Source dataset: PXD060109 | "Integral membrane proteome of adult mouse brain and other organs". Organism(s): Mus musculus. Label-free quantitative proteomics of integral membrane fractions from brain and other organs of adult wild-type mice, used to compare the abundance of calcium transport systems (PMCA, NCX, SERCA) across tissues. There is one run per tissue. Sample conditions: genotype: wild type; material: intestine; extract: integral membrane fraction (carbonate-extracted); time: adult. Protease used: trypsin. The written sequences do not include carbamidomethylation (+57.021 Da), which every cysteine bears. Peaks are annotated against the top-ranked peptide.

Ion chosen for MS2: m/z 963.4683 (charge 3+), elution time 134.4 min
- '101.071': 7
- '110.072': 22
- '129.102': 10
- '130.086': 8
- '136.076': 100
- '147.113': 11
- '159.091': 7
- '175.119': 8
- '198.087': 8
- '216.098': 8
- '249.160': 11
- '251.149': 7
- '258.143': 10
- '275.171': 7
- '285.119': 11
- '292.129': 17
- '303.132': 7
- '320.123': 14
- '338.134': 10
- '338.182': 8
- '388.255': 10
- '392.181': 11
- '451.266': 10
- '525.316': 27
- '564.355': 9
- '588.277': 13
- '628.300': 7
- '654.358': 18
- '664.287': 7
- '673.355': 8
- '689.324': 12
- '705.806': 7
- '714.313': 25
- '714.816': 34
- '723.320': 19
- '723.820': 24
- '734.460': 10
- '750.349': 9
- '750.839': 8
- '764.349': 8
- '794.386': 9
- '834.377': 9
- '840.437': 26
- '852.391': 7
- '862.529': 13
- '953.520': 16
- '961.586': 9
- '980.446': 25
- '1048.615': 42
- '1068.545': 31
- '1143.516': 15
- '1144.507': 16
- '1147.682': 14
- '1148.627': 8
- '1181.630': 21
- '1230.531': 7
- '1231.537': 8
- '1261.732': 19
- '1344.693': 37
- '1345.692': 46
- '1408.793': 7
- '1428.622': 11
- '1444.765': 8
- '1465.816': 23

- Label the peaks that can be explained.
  {"147.113": "y1 +K", "275.171": "y2 +Q", "388.255": "y3 +L", "525.316": "y4 +H", "654.358": "y5 +E", "840.437": "y6 +W", "953.520": "y7 +L", "1068.545": "y8 +D", "1181.630": "y9 +L", "1344.693": "y10 +Y", "338.134": "b3 +SSY", "588.277": "b5 +LH", "689.324": "b6 +T", "852.391": "b7 +Y", "980.446": "b8 +Q", "1143.516": "b9 +Y", "1230.531": "b10 +S", "723.320": "b12^2 +NT", "129.102": "y1-H2O", "130.086": "y1-NH3", "258.143": "y2-NH3", "320.123": "b3-H2O", "834.377": "b7-H2O", "664.287": "b11-NH3^2", "714.313": "b12-H2O^2", "198.087": "internal NT-H2O", "216.098": "internal NT", "251.149": "internal LH", "285.119": "internal SNT-H2O", "292.129": "internal YQ", "303.132": "internal SNT", "392.181": "internal YLD", "101.071": "imm(Q)", "110.072": "imm(H)", "136.076": "imm(Y)", "159.091": "imm(W)", "714.816": "b12-H2O^2 13C", "723.820": "b12^2 13C", "1231.537": "b10 13C", "1345.692": "y10 13C"}

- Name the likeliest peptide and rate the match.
  SSYLHTYQYSNTVYLDLWEHLQK - confident, 99%

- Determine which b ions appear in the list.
  b3, b5, b6, b7, b8, b9, b10 and b12.